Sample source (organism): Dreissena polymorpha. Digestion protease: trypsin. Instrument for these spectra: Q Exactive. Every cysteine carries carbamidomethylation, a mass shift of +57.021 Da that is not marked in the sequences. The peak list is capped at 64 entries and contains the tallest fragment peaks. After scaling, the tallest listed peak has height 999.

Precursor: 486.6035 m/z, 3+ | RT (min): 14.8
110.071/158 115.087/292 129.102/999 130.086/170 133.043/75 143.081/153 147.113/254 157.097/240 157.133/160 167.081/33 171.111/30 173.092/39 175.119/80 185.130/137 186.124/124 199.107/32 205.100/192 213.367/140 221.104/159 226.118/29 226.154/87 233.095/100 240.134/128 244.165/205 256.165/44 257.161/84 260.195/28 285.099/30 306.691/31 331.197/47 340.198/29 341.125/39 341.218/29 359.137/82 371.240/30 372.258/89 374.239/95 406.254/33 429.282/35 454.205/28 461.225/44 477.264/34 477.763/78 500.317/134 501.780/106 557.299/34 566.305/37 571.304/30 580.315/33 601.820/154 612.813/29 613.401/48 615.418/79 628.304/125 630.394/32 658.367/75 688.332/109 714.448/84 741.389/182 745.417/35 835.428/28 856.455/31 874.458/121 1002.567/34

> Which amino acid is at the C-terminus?
K, that is, lysine.

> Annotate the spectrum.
{"y1 +K": 147.113, "y2 +L": 260.195, "y3 +N": 374.239, "y5 +QK": 630.394, "y6 +D": 745.417, "y7 +E": 874.458, "y8 +K": 1002.567, "y8^2": 501.780, "y9^2 +E": 566.305, "y10^2 +A": 601.820, "y11^2 +L": 658.367, "b2 +AA": 143.081, "b3 +L": 256.165, "y1-18": 129.102, "y1-17": 130.086, "y7-18": 856.455, "y9-18^2": 557.299, "a2": 115.087}

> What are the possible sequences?
1. AALAEKEDQKNLK | high